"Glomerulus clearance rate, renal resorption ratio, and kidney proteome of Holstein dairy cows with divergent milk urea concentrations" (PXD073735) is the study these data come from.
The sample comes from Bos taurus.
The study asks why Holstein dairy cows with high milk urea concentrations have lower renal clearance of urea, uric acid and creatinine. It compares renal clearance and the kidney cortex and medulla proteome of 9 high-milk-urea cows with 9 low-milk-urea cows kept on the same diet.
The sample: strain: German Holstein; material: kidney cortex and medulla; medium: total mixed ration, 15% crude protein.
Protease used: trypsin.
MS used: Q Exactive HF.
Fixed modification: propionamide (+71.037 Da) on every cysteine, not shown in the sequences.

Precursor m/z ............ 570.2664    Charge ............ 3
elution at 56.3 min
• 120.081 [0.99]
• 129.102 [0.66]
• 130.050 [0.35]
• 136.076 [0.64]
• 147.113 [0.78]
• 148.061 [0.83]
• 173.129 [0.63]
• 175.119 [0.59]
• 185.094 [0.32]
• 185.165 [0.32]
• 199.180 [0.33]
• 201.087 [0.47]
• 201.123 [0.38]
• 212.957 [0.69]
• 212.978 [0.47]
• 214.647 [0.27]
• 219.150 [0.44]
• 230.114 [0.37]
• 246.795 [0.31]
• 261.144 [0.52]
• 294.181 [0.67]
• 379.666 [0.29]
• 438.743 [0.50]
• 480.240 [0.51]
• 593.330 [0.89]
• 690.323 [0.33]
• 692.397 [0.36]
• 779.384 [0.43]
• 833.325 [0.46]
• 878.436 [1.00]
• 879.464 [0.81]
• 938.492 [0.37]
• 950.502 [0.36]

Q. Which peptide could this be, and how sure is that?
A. TQEETEDPSVIGEFK (very strong)

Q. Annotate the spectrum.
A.
imm. F 120.081
y1-H2O 129.102
y1 147.113
b2 230.114
y2 294.181
y8^2 438.743
y4 480.240
y5 593.330
y6 692.397
b7 833.325